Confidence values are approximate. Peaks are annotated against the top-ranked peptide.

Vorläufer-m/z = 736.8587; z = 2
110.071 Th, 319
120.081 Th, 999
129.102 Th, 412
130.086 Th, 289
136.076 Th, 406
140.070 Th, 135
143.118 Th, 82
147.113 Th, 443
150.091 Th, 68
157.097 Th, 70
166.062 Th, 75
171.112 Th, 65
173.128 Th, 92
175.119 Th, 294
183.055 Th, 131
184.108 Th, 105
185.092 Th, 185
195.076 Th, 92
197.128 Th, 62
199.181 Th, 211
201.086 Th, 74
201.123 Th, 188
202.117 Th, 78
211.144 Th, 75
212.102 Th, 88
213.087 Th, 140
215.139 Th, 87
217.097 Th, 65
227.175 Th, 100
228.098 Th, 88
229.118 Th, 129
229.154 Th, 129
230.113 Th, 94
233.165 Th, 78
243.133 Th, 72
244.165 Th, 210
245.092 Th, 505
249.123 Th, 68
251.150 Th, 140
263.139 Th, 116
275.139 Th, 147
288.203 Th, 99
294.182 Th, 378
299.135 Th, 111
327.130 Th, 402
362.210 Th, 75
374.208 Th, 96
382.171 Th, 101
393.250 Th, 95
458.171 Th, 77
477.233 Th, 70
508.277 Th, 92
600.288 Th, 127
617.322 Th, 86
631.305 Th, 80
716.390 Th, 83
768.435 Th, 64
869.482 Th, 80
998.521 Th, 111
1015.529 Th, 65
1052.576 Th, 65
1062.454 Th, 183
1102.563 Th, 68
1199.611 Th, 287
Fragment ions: 147.113 (y1) | 294.182 (y2) | 393.250 (y3) | 508.277 (y4) | 768.435 (y6) | 869.482 (y7) | 998.521 (y8) | 230.113 (b2) | 129.102 (y1-H2O) | 130.086 (y1-NH3) | 212.102 (b2-H2O) | 213.087 (b2-NH3) | 327.130 (b4-NH3) | 458.171 (b5-NH3) | 1062.454 (b10-H2O) | 202.117 (a2) | 362.210 (internal TFL) | 477.233 (internal TFLD) | 120.081 (immonium F)
Ranking:
1) QTGGMETFLDVFK	99%
PTMs: none
Calculated monoisotopic mass: 1471.7017 Da
Precursor error: +0.8 ppm
Share of listed intensity explained: 41%
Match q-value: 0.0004
Neutral mass: 1471.703 Da
Stretches of unproven order: Q1-T2, G3-M5, F8-L9

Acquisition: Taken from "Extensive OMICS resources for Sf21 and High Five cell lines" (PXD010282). Organisms in this study: Spodoptera frugiperda and Trichoplusia ni. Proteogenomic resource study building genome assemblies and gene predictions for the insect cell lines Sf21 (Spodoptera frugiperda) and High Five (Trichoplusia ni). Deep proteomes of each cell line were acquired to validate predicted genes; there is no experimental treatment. Recorded for this sample: strain: Sf21; material: cells; extract: tryptic peptides, high pH reversed-phase prefractionated; method: MaxQuant Andromeda peak list, HCD FTMS. The protease used was trypsin. Fragment peaks have been charge-reduced to 1+ wherever their charge could be determined.